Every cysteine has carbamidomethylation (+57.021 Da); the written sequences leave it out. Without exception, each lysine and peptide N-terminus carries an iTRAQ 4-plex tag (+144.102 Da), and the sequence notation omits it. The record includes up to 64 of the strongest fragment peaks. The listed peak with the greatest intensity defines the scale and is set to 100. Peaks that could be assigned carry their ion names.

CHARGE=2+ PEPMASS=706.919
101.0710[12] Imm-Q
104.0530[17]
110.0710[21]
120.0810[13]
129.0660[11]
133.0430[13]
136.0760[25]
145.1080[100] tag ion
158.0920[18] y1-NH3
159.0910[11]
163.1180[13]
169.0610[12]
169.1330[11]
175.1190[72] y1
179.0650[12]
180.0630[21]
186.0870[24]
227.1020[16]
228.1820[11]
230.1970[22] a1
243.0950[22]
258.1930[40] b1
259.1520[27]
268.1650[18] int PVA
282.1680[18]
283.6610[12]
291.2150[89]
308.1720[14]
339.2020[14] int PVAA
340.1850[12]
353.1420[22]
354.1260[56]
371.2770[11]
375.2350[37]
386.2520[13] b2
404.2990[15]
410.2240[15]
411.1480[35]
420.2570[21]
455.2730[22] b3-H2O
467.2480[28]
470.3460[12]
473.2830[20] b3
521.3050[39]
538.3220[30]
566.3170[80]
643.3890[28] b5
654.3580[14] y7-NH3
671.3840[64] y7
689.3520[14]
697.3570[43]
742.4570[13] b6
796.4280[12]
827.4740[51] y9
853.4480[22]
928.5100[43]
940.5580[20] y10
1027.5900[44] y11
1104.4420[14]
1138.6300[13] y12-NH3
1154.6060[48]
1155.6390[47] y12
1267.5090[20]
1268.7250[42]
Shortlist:
- LQSLGVPVAAASR (0.99)
Modified residues: only the fixed ones; Elemental formula: C59[13C]3H109N18[15N]O18; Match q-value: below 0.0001; Source protein: Magnesium-dependent phosphatase 1 (Mdp1, Q9D967); Taxon: Mus musculus; Order not shown by the fragments: P7-S12

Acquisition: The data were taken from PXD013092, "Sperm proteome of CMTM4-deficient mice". The sample was sourced from Mus musculus. The sample: material: sperm; itraq mix: Cmtm4 knockout and wild type. The enzyme used for digestion was trypsin. MS instrument: Q Exactive.